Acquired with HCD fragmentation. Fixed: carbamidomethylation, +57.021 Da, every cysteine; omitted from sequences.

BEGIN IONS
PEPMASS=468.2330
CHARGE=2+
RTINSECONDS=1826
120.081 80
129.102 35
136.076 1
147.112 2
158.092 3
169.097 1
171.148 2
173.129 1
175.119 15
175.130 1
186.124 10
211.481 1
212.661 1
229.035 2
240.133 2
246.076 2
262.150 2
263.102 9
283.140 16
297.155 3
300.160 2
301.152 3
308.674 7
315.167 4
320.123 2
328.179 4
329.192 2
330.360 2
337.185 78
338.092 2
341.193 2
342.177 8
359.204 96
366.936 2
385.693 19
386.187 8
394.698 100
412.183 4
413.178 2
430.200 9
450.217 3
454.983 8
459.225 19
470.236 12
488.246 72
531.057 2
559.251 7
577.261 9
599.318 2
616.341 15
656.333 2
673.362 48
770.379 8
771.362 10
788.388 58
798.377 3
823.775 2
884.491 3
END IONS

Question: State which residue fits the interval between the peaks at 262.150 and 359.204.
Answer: Gap of 97.054 observed, consistent with residue mass 97.053 for proline (P).

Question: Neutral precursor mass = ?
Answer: (m/z − 1.00728) × 2 = 934.451 Da.

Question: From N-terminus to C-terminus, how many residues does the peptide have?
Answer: Residues: 8.

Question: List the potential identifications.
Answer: FN[Deamidated]GKEPSR (near certain, 99%)

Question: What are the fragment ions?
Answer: y7++ at 394.698, y3 at 359.204, imm. F at 120.081, y6++ at 337.185, y4 at 488.246, y7 at 788.388, y6 at 673.362, p-H2O++ at 459.225, y7-H2O++ at 385.693, y5 at 616.341, y1 at 175.119, y4-H2O at 470.236, y7-NH3 at 771.362, int(GK) at 186.124, b2 at 263.102, b5 at 577.261, y7-H2O at 770.379, y7-NH3++ at 386.187, y3-NH3 at 342.177, b5-H2O at 559.251, y5++ at 308.674, y6-H2O++ at 328.179, int(GKE) at 315.167, int(GKE-H2O) at 297.155, int(N[Deamidated]GK) at 301.152, y1-NH3 at 158.092, y6-NH3 at 656.333, y3-H2O at 341.193, b2-NH3 at 246.076, y5-NH3 at 599.318, y2 at 262.150, b3 at 320.123, y5-NH3++ at 300.160

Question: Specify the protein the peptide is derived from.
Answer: Endoplasmic reticulum chaperone BiP (HSPA5, P11021), residues 379 to 386.